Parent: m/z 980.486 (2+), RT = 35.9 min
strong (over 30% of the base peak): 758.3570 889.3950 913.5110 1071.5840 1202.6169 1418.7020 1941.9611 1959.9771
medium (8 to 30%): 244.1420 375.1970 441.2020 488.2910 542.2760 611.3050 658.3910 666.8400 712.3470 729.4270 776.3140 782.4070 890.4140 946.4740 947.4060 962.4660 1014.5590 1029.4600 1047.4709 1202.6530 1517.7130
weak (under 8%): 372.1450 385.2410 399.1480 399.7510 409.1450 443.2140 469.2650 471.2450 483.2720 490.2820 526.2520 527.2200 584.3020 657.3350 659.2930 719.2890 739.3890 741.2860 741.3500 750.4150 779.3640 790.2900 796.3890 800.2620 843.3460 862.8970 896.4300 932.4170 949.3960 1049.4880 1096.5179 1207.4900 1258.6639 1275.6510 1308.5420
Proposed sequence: VAELESEMGTPSAAVLAER
Certainty: 99%
Other candidates: none
Intensity explained: 57% | Protein: RanBP2-type domain-containing protein (CHLRE_01g034380v5, A0A2K3E711) | Residues: 239-257 | Protein's organism: Chlamydomonas reinhardtii | Precursor neutral mass: 1958.957 Da | Stretches of unproven order: V1-E5, S6-E7, P11-S12, A14-V15, A17-R19
Annotation: 375.1970 is y3; 443.2140 is int(AELE); 488.2910 is y4; 542.2760 is b5; 611.3050 is b6-H2O; 657.3350 is y13-H2O²⁺; 658.3910 is y6; 729.4270 is y7; 758.3570 is b7; 889.3950 is b8; 913.5110 is y9; 1014.5590 is y10; 1029.4600 is b10-H2O; 1047.4709 is b10; 1071.5840 is y11; 1202.6169 is y12; 1418.7020 is y14; 1959.9771 is prec

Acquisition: Source organism: Chlamydomonas reinhardtii. The study asks how mitochondrial complex I, including the ferredoxin bridge and carbonic anhydrase domain, is assembled in Chlamydomonas reinhardtii, focusing on the assembly factor NDUFAF3. Mitochondria from a strain with C-terminally 3xFLAG-tagged NDUFAF3 were used for anti-FLAG immunoprecipitations, compared with wild-type mitochondria. Protein G immunoprecipitations with or without TYKY antibodies were also run, and interacting proteins were identified by mass spectrometry. Recorded for this sample: material: purified mitochondria; extract: immunoprecipitation eluate. The digesting enzyme was trypsin. Recorded on Q Exactive.